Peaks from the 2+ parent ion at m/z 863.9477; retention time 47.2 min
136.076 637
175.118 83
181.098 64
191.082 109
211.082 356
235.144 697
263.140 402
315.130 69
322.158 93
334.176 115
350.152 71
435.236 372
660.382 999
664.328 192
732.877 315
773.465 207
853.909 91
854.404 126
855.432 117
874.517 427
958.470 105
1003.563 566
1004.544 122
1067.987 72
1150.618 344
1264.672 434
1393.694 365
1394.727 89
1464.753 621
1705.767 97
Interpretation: YVAENFETLPKPYR
Conf.: firm, 99%
Modified residues: none
Explained intensity: 81%
Bonds covered: 10 of 13
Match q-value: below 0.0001
Source protein: Histidine--tRNA ligase (hisS, Q579Q8)
Position in protein: 95-108
Taxon: Brucella abortus
Measured neutral mass: 1725.881 Da
Peak annotations: 136.076 is imm. Y, 175.118 is y1, 235.144 is a2, 263.140 is b2, 315.130 is int AEN, 334.176 is b3, 435.236 is y3, 660.382 is y5, 732.877 is y12²⁺, 773.465 is y6, 855.432 is prec-NH3²⁺, 874.517 is y7, 1003.563 is y8, 1150.618 is y9, 1264.672 is y10, 1393.694 is y11, 1464.753 is y12

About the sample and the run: The sample material stems from Brucella abortus. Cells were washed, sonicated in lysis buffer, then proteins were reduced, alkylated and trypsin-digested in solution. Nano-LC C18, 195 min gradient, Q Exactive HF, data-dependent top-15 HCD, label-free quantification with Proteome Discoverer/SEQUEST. Sample details: strain: 104-M; material: cells. Proteolytic enzyme: trypsin.